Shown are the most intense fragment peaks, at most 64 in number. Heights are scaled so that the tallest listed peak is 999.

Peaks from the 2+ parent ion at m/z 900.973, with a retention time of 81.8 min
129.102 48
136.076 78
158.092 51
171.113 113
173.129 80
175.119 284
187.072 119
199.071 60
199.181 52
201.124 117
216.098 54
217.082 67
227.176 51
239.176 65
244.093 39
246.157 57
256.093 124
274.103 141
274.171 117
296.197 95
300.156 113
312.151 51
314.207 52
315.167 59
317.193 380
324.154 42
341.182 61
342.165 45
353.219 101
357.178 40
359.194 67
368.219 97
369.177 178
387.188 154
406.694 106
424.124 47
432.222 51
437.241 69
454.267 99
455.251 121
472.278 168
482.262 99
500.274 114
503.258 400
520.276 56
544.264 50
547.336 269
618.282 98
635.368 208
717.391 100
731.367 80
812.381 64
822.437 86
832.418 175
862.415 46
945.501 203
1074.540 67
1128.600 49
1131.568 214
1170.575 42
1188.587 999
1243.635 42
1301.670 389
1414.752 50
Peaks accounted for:
y1 +R: 175.12
y2 +A: 246.16
y3 +A: 317.19
y4 +D: 432.22
y5 +A: 503.26
y6 +D: 618.28
y7 +L: 731.37
y8 +T: 832.42
y9 +L: 945.50
y10 +E: 1074.54
y11 +G: 1131.57
y12 +G: 1188.59
y13 +I: 1301.67
y14 +L: 1414.75
b2 +LG: 171.11
b3 +E: 300.16
b4 +S: 387.19
b5 +L: 500.27
y1-NH3: 158.09
y12-H2O: 1170.58
b4-H2O: 369.18
b5-H2O: 482.26
a4: 359.19
a5: 472.28
internal SL-CO: 173.13
internal GE: 187.07
internal ES-H2O: 199.07
internal LI-CO: 199.18
internal SL: 201.12
internal ES: 217.08
internal LI: 227.18
internal GGE: 244.09
internal GES-H2O: 256.09
internal GES: 274.10
internal SLI-H2O: 296.20
internal SLI: 314.21
internal IGGE: 357.18
Leading candidate: LGESLIGGELTLDADAAR
Probability: 0.99
Close rivals: none in contention
Monoisotopic mass: 1799.9265 Da
Matched intensity: 71%
Taxon: Mycolicibacterium smegmatis
Observed mass: 1799.931 Da
Stretches of unproven order: L1-G2

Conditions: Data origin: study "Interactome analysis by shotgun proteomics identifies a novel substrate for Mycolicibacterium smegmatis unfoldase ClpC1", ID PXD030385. Biological source: Mycolicibacterium smegmatis MC2 155. The protein sample was treated with trypsin for digestion. Data acquired on Q Exactive.